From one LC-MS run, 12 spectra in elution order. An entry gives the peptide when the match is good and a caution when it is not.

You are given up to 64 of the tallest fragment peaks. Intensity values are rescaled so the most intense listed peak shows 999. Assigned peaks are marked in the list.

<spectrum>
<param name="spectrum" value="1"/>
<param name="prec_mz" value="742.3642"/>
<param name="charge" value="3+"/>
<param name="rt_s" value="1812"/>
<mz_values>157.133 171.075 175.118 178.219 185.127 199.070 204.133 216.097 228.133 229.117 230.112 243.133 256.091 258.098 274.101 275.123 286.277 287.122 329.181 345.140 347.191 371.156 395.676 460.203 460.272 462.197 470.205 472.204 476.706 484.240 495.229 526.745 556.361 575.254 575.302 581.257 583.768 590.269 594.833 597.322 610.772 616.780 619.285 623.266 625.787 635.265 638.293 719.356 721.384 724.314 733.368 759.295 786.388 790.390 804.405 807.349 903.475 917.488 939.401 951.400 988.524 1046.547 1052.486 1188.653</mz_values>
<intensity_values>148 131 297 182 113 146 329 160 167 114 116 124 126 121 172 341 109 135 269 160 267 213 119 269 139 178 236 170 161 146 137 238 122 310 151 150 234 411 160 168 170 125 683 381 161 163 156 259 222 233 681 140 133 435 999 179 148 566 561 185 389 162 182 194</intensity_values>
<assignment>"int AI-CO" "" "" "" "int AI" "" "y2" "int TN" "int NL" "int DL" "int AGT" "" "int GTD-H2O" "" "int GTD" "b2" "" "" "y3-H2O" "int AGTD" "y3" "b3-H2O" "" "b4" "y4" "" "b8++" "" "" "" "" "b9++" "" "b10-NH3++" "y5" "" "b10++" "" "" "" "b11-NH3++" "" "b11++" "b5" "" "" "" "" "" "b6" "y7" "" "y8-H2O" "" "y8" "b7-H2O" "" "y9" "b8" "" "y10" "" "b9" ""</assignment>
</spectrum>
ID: HHNAYTTNLNAAIAGTDLE[Methyl]GK (90%)
Share of listed intensity explained: 63%
Source protein: Superoxide dismutase (Fjoh_1129, A5FKV6)

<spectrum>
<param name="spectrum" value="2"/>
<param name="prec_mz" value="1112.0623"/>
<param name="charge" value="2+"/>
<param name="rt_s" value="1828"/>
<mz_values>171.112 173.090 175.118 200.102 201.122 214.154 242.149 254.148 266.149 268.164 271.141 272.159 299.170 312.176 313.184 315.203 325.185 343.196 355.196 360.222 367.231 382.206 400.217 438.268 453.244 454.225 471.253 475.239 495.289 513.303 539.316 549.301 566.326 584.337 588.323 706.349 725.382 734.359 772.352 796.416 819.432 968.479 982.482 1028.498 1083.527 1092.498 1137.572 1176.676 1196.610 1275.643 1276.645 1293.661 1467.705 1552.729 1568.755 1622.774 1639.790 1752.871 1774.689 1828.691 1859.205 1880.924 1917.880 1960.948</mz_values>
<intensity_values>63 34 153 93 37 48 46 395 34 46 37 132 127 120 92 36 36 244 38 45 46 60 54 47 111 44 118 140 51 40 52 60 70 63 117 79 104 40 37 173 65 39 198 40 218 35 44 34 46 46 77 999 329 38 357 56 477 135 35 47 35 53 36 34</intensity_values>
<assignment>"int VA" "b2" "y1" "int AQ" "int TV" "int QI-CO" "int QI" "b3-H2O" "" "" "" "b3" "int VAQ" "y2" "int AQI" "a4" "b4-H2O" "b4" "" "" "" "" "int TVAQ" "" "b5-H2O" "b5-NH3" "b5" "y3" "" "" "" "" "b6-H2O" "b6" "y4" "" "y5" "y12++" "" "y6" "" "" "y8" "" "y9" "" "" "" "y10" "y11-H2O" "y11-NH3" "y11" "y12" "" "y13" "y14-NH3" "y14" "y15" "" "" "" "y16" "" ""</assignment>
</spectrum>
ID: ATVAQIATC[Propionamide]PITGEAHLYHR (90%)
Share of listed intensity explained: 83%
Source protein: Large ribosomal subunit protein bL32 (rpmF, A5FM90)

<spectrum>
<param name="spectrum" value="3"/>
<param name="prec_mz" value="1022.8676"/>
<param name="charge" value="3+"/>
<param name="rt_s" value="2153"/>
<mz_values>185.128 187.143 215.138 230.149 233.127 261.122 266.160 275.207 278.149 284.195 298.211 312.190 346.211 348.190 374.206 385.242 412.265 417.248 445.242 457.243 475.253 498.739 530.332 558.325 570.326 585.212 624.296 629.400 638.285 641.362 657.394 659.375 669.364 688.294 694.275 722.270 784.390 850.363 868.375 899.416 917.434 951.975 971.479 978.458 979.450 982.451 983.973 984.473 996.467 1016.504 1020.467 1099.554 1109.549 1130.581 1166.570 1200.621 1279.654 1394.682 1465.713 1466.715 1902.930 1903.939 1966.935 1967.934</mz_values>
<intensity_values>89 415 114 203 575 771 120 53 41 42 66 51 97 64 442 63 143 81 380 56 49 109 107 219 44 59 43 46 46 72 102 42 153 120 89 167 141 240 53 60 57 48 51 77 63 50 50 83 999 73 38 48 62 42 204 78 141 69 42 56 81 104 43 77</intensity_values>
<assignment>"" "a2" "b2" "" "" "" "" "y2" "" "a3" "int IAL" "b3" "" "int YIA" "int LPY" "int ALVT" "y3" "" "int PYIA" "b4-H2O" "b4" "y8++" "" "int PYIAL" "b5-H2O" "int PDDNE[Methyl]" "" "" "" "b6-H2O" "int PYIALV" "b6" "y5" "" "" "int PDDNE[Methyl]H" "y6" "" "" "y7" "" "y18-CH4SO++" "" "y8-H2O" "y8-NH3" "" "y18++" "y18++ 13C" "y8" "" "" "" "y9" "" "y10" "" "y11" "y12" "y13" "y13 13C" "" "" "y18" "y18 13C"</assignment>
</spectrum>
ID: TLPYIALVTKPGVTM[Oxidation]ADLGIPDDNE[Methyl]HKK (65%); or TLPYIALVTKP[Oxidation]GVTMADLGIPDDNE[Methyl]HKK (20%)
The fragments leave the site open.
Source protein: Uncharacterized protein (Fjoh_0984, A5FL98)

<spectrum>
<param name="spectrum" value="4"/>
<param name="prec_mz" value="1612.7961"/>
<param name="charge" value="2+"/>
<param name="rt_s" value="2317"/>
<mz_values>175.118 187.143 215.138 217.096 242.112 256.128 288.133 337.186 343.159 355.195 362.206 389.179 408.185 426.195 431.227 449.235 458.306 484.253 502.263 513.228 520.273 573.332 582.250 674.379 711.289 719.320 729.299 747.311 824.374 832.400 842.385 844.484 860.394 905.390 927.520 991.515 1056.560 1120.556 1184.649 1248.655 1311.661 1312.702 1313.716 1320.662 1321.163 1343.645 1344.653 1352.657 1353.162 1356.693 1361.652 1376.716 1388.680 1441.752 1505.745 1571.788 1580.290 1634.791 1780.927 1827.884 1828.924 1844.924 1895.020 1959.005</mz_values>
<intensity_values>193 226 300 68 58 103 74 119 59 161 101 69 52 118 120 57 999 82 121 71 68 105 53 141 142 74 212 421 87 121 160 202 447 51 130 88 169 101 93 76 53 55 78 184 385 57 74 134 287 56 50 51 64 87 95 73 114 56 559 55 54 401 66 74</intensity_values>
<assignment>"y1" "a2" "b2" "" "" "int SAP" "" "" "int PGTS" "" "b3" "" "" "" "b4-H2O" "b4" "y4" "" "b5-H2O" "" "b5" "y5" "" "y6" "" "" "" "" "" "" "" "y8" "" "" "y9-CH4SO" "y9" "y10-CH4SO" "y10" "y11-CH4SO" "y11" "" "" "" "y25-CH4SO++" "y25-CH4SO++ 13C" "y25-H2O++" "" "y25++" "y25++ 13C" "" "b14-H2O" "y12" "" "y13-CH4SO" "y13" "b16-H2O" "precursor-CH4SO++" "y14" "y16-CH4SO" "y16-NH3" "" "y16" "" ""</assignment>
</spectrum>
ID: TLFSAPGTSTSSEIPLEEQKEM[Oxidation]GLTDGLIR with an M+1 precursor (99%)
Share of listed intensity explained: 65%
Source protein: Cystathionine gamma-synthase (Fjoh_2131, A5FI08)

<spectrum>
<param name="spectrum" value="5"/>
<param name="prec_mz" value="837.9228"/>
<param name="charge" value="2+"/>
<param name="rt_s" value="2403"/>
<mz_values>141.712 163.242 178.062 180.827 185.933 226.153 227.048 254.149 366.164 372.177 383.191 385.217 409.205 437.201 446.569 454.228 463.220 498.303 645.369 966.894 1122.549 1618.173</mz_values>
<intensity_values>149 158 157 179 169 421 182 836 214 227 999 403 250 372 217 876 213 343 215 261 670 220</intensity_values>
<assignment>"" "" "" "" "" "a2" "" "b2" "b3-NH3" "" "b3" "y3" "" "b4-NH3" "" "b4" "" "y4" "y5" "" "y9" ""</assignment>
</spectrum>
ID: [Delta:H(2)C(2)]-LNEAVSFENFLHTK (85%); or something else (15%)
Share of listed intensity explained: 69%
Source protein: oxoglutarate dehydrogenase (succinyl-transferring) (kgd, A5FKI2)

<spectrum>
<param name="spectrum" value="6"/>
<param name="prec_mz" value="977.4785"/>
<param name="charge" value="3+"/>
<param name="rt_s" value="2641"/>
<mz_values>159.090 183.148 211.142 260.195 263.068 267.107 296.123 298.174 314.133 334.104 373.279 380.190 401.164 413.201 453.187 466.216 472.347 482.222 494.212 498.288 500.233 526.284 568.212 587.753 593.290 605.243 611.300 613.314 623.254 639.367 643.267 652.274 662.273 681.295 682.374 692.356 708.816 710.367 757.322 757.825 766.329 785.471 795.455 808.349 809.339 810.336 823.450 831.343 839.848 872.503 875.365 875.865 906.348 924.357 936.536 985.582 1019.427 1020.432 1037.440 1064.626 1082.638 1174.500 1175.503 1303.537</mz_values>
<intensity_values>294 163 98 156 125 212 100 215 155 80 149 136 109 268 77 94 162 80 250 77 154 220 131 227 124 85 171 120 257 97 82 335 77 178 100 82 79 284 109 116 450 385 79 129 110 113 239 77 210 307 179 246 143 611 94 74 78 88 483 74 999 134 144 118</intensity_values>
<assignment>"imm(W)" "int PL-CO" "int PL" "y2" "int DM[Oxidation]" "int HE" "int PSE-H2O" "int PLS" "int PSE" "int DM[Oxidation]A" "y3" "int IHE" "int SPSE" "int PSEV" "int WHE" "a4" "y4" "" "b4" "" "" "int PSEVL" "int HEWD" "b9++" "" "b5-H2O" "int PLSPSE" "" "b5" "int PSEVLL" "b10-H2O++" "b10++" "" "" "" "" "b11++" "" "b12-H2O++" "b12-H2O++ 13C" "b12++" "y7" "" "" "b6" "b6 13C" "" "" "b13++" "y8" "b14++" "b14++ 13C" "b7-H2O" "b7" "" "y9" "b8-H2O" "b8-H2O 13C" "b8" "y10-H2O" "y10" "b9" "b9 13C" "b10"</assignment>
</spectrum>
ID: [Acetyl]-GAWHEWDIHEIDM[Oxidation]AVPLSPSEVLLK (90%)
Share of listed intensity explained: 84%
Source protein: Glucosamine-6-phosphate deaminase (nagB, A5FB65)

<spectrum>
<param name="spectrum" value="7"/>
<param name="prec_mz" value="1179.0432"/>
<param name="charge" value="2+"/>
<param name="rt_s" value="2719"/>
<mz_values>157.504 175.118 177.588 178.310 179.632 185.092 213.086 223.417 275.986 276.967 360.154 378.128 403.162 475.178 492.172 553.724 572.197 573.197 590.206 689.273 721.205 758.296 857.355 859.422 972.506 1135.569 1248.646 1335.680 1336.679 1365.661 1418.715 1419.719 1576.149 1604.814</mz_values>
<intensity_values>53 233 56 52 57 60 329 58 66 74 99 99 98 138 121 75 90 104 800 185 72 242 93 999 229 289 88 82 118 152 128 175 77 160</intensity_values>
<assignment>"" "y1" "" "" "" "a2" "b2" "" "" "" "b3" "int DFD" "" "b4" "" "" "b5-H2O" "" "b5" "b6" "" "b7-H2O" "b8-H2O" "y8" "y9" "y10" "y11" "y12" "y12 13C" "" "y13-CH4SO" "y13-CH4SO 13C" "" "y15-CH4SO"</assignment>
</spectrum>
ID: [Delta:H(2)C(2)]-ADFDDVSVM[Oxidation]SLYLPSGTNIDR (90%)
Share of listed intensity explained: 81%
Source protein: Exodeoxyribonuclease III Xth (Fjoh_0832, A5FLQ0)

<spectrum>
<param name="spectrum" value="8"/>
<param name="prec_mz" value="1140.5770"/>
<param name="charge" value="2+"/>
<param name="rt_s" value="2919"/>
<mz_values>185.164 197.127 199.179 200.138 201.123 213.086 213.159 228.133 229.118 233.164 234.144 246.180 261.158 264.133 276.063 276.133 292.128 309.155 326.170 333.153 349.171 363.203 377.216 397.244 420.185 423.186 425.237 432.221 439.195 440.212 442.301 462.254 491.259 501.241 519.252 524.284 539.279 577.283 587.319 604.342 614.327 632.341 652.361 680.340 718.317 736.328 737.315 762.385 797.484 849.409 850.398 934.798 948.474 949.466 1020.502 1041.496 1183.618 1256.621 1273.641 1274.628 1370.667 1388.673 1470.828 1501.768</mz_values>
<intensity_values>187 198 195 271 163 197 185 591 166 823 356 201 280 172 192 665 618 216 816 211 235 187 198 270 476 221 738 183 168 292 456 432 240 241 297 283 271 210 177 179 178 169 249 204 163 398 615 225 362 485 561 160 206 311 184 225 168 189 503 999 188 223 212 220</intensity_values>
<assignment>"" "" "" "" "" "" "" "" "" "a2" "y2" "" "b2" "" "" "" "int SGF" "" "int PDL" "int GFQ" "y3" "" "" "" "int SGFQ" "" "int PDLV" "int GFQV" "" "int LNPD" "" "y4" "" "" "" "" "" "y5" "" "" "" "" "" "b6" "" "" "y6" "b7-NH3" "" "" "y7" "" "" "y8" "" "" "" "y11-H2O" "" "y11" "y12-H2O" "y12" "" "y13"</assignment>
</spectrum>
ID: FISGFQVLNPDLVIC[Carbamidomethyl]N[Deamidated]LDSK (98%)
Share of listed intensity explained: 47%
Source protein: DNA-directed RNA polymerase subunit alpha (rpoA, A5FN15)

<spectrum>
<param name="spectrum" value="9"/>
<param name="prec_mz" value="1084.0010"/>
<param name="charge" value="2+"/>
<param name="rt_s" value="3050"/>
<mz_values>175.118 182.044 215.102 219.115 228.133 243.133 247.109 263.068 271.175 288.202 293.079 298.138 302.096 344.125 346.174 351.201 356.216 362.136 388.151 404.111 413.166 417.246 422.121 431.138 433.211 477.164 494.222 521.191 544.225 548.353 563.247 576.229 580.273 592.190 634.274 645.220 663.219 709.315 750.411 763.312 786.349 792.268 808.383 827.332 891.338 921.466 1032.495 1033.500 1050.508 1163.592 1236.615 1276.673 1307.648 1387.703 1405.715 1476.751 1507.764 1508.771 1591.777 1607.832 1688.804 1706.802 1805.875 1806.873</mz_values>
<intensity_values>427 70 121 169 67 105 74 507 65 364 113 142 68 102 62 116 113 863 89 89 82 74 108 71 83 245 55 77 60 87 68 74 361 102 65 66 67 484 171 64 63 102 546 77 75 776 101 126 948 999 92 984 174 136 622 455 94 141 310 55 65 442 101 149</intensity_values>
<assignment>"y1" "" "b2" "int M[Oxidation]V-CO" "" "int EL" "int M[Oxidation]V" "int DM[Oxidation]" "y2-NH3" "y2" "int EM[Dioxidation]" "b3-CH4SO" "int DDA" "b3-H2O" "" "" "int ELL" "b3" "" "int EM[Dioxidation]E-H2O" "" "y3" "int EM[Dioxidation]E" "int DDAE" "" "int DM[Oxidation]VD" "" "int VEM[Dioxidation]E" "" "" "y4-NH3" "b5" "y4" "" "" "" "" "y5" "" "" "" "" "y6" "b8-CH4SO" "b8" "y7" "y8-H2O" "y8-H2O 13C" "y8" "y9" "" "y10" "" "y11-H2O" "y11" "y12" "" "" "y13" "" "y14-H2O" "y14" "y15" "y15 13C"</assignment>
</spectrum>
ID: VDM[Oxidation]VDDAELLELVEM[Dioxidation]EIR (90%)
Share of listed intensity explained: 85%
Source protein: Elongation factor Tu (tuf, A5FIJ9)

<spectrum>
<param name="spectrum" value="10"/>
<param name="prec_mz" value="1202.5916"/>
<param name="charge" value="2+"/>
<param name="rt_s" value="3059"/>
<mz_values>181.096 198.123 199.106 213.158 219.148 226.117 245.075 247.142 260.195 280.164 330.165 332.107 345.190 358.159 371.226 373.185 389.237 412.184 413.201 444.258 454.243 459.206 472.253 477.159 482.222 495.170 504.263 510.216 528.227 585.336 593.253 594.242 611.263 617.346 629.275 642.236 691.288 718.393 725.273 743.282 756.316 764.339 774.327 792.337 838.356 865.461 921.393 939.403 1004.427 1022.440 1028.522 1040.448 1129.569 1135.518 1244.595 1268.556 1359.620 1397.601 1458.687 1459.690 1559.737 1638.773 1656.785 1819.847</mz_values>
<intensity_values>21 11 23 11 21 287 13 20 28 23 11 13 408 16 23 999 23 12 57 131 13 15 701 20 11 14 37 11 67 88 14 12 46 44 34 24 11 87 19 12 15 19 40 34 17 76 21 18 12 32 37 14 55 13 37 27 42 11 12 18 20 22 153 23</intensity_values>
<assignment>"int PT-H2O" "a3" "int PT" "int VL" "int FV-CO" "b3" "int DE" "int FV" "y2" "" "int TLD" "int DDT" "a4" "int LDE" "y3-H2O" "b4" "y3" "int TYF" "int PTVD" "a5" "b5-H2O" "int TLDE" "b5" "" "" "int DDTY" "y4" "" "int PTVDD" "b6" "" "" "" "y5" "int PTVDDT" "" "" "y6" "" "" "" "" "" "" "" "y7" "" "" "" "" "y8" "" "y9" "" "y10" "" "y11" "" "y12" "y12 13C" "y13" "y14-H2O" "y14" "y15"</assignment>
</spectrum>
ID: [Delta:H(2)C(2)]-AGAFVLYPTVDDTYFTLDELK (90%)
Share of listed intensity explained: 89%
Source protein: Heat shock protein Hsp90 (Fjoh_0260, A5FND0)

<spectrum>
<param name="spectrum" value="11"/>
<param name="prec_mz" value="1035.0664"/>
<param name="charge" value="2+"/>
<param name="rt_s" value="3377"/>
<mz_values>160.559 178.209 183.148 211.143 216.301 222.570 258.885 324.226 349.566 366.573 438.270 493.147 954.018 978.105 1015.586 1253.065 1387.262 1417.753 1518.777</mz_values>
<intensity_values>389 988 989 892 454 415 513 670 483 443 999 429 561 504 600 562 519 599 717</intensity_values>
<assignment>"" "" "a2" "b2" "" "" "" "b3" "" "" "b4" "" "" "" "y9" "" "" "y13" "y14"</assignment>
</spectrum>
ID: [Delta:H(2)C(2)]-AIINITGMDVLGLTNQLTR (40%); or something else (60%)

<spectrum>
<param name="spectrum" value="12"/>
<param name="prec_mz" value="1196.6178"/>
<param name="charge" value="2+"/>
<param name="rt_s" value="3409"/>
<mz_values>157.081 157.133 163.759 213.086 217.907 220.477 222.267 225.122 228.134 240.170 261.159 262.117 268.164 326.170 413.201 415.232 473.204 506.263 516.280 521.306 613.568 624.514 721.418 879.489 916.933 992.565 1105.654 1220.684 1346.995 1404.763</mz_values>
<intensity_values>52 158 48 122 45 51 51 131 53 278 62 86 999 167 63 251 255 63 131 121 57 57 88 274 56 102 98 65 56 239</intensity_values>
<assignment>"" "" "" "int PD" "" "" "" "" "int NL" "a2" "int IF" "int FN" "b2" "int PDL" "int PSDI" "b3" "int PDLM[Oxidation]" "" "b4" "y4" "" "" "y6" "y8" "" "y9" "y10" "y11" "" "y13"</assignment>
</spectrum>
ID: [Delta:H(2)C(2)]-IQFTPDLM[Oxidation]PSDILGTSIFNLK (85%); or something else (15%)
Share of listed intensity explained: 81%
Source protein: ATPase associated with various cellular activities, AAA_3 (Fjoh_2229, A5FHS1)

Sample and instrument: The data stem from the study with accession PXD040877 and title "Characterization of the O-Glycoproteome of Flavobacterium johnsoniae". The sample was prepared from Flavobacterium johnsoniae UW101. Recorded for this sample: strain: UW101; material: soluble fraction; extract: SDS-PAGE gel bands, trypsin digest. The protease here was trypsin. Spectra were acquired on Orbitrap Fusion Lumos.